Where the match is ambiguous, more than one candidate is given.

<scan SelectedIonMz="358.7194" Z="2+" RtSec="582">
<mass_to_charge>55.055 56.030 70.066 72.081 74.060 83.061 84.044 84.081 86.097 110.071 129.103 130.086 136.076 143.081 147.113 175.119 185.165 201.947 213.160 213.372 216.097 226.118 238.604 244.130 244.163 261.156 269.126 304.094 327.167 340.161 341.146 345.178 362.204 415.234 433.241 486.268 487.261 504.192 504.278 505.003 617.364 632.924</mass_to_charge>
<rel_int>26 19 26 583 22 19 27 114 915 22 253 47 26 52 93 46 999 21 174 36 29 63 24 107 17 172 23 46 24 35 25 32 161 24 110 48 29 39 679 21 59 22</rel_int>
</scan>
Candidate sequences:
1) VIAATNK, 0.70
2) VLAATNK, 0.25
The sequence fits with Ile and with Leu.
Precursor neutral mass: 715.424 Da
Fragment annotation (best match):
m/z 185.165: a2
m/z 86.097: Imm-L/I
m/z 504.278: y5
m/z 72.081: Imm-V
m/z 129.103: y1-H2O
m/z 213.160: b2
m/z 261.156: y2
m/z 362.204: y3
m/z 84.081: Imm-K-NH3
m/z 433.241: y4
m/z 244.130: y2-NH3
m/z 147.113: y1
m/z 617.364: y6
m/z 143.081: AA internal
m/z 486.268: y5-H2O
m/z 130.086: y1-NH3
m/z 345.178: y3-NH3
m/z 216.097: TN internal
m/z 415.234: y4-H2O
m/z 74.060: Imm-T

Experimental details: Organism of origin: Maribacter sp. MAR_2009_72. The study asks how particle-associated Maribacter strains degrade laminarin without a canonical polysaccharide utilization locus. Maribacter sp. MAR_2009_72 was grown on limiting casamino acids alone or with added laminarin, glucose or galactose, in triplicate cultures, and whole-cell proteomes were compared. Experimental condition: strain: MAR_2009_72 (DSM 29384); material: cells; medium: HaHa_100V with 0.3 g/L casamino acids; treatment: galactose; dose: 2 g/L; time: harvest at OD600 0.25. Proteolysis was carried out with trypsin. Data were collected with HCD fragmentation on Q Exactive HF.